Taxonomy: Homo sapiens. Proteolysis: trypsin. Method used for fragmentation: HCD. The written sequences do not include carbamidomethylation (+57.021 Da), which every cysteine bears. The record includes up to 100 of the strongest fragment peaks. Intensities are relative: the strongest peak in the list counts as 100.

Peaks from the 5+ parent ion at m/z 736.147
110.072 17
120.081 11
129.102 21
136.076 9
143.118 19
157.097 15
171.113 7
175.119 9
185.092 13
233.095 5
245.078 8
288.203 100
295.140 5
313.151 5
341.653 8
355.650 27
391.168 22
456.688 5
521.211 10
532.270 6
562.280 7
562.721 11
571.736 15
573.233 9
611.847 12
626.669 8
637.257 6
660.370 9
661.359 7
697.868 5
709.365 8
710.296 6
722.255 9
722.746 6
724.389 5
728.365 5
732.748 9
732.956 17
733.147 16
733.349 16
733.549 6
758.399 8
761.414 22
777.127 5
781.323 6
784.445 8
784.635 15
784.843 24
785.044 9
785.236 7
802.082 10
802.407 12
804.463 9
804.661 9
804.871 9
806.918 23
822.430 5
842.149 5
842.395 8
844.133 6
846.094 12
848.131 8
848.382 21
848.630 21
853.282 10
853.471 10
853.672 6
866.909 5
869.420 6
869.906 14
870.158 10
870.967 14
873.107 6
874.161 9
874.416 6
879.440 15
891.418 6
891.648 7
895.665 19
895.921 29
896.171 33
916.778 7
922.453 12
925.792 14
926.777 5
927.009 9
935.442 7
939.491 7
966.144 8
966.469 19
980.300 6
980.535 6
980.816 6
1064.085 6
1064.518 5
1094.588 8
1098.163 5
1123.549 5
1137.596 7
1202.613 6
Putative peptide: PSQMEHAMETMMFTFHKFAGDKGYLTKEDLR
Conf.: very high, 99%
Lower-ranked matches: none
Elemental formula: C162H246N42O48S4
Monoisotopic mass: 3675.6983 Da
Matched intensity: 47%
Backbone bonds with an ion: 22 of 30
Protein: Protein S100-A10 (S100A10, P60903)
Location: 2-32
Protein's organism: Homo sapiens
Matched peaks: 175.119 y1 | 288.203 y2 | 532.270 y4 | 660.370 y5 | 761.414 y6 | 1094.588 y9 | 611.847 y10^2+ | 697.868 y12^2+ | 806.918 y14^2+ | 870.967 y15^2+ | 939.491 y16^2+ | 626.669 y16^3+ | 709.365 y18^3+ | 758.399 y19^3+ | 1202.613 y20^2+ | 802.082 y20^3+ | 879.440 y22^3+ | 922.453 y23^3+ | 966.144 y24^3+ | 185.092 b2 | 313.151 b3 | 573.233 b5 | 710.296 b6 | 355.650 b6^2+ | 781.323 b7 | 391.168 b7^2+ | 456.688 b8^2+ | 521.211 b9^2+ | 571.736 b10^2+ | 637.257 b11^2+ | 724.389 y13-H2O^2+ | 295.140 b3-H2O | 562.721 b10-H2O^2+ | 157.097 a2 | 732.748 precursor-NH3^5+ | 233.095 int TM | 245.078 int ED | 110.072 imm H | 120.081 imm F | 136.076 imm Y | 732.956 precursor-NH3^5+ iso1